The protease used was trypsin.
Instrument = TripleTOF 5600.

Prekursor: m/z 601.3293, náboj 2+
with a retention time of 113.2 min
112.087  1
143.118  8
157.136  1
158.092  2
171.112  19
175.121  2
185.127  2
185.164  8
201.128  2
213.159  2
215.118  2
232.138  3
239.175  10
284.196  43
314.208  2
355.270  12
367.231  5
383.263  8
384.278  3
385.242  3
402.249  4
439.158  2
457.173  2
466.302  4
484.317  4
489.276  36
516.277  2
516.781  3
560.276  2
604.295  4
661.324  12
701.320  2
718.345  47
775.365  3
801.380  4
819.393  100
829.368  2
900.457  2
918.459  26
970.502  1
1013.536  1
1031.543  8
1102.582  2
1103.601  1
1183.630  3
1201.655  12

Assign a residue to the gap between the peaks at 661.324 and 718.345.
The separation is 57.021, consistent with glycine (G) at residue mass 57.021.

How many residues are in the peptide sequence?
13 residues.

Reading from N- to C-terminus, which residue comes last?
It is arginine (R).

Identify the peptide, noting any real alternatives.
VALVTGGDSGIGR
Estimated probability: 95%

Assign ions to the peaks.
| m/z | ion |
|---|---|
| 175.121 | y1 |
| 232.138 | y2 |
| 402.249 | y4 |
| 489.276 | y5 |
| 604.295 | y6 |
| 661.324 | y7 |
| 718.345 | y8 |
| 819.393 | y9 |
| 918.459 | y10 |
| 1031.543 | y11 |
| 516.277 | y11++ |
| 1102.582 | y12 |
| 171.112 | b2 |
| 284.196 | b3 |
| 383.263 | b4 |
| 484.317 | b5 |
| 158.092 | y1-NH3 |
| 701.320 | y8-NH3 |
| 801.380 | y9-H2O |
| 900.457 | y10-H2O |
| 1013.536 | y11-H2O |
| 466.302 | b5-H2O |
| 143.118 | a2 |
| 355.270 | a4 |
| 1201.655 | precursor |
| 185.127 | int AL |
| 185.164 | int LV-CO |
| 213.159 | int LV |
| 314.208 | int LVT |
| 385.242 | int ALVT |
| 112.087 | immonium R-NH3 |

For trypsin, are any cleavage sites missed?
There are none.

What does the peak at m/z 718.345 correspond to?
The ion at m/z 718.345 is y8, corresponding to the last 8 residues (GGDSGIGR), charge 1+.